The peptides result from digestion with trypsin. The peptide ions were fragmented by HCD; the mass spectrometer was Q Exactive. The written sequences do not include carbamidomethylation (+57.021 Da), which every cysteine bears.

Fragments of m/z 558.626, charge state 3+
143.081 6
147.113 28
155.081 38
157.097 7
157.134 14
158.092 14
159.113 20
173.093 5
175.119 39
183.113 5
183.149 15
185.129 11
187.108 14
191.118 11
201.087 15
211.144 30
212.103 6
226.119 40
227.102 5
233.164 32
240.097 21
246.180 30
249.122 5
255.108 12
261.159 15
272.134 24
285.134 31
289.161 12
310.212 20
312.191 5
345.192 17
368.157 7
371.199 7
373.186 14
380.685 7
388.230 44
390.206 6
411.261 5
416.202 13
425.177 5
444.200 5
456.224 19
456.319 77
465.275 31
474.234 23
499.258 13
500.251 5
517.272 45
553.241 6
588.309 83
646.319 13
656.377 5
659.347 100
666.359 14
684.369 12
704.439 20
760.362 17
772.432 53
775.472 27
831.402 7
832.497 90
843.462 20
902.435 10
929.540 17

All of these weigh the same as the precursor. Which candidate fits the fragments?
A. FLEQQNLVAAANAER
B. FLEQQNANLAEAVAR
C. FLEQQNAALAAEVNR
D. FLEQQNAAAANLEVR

Option: C; peptide: FLEQQNAALAAEVNR.

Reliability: 99%
Peak annotations: {"internal AA": 143.081, "internal AL-CO": 157.134, "y1-NH3": 158.092, "internal AE-CO": 173.093, "y1": 175.119, "internal AL": 185.129, "internal AE": 201.087, "a2": 233.164, "b2": 261.159, "y2-NH3": 272.134, "y2": 289.161, "y3": 388.230, "b3": 390.206, "y4-H2O": 499.258, "b4-H2O": 500.251, "y4": 517.272, "y5": 588.309, "b5": 646.319, "y6": 659.347, "b6": 760.362, "y7": 772.432, "b7": 831.402, "y8": 843.462, "b8": 902.435}
Another precursor seems to contribute: VSPGAFTPLVK (2+, m/z 558.33): y1 147.113, b2 187.108, y2 246.180, y4 456.319, y6 704.439, y7 775.472, y8 832.497, y9 929.540